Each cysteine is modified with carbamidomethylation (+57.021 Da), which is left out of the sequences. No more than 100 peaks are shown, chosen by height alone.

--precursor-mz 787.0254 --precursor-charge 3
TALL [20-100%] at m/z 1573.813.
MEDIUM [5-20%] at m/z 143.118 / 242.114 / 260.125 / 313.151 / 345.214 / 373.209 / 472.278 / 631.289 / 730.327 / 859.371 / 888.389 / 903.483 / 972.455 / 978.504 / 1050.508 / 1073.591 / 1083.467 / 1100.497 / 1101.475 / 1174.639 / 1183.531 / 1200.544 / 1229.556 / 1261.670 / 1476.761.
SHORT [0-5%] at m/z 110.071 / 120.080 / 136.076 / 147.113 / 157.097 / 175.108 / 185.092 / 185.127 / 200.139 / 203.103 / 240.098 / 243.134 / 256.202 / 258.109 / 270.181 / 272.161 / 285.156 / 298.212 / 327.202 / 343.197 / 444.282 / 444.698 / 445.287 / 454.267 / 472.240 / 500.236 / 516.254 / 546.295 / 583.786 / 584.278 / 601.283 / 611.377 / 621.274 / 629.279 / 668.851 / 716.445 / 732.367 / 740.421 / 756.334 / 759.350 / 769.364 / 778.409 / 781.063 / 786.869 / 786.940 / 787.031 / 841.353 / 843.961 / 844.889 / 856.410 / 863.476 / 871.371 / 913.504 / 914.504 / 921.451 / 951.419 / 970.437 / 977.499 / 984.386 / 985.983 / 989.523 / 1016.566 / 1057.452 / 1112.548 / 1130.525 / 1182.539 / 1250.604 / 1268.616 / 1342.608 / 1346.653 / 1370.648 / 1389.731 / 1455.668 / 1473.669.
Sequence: M(ox)QQNIQELEEQLEEEESAR(+10) 0.99
Modifications: oxidation on M1 and a heavy SILAC label on R19 | Monoisotopic mass: 2358.0521 Da | Mass error: +1.0 ppm | Explained intensity: 16% | Backbone bonds with an ion: 11 of 18 | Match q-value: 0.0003 | From protein: Myosin-9 (MYH9, P35579) | Protein positions: 941-959 | Species: Homo sapiens | Neutral mass: 2358.054 Da | Order not fixed by the main ion series: M1-I5, L8-E9, E10-Q11, S17-A18
Peak annotations: 185.127 y1, 343.197 y3, 472.240 y4, 601.283 y5, 631.289 b5, 730.327 y6, 759.350 b6, 787.031 parent^3, 841.353 y7-H2O, 859.371 y7, 871.371 b7-NH3, 888.389 b7, 972.455 y8, 1130.525 b9, 1229.556 y10

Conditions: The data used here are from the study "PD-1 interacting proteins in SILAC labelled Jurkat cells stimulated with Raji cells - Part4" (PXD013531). Taxon: Homo sapiens. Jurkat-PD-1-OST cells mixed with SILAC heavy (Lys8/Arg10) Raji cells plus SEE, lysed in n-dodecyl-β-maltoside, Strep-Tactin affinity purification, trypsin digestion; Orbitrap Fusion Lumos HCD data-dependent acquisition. Sample details: strain: Jurkat T cells with heavy-labelled Raji B cells; material: PD-1-OST affinity-purified complexes from cell lysate; extract: Strep-Tactin affinity purification. Peptides were generated by digestion with trypsin. Which instrument? Orbitrap Fusion Lumos. The peak lists were processed by MaxQuant, which moves fragments of known charge to their 1+ m/z.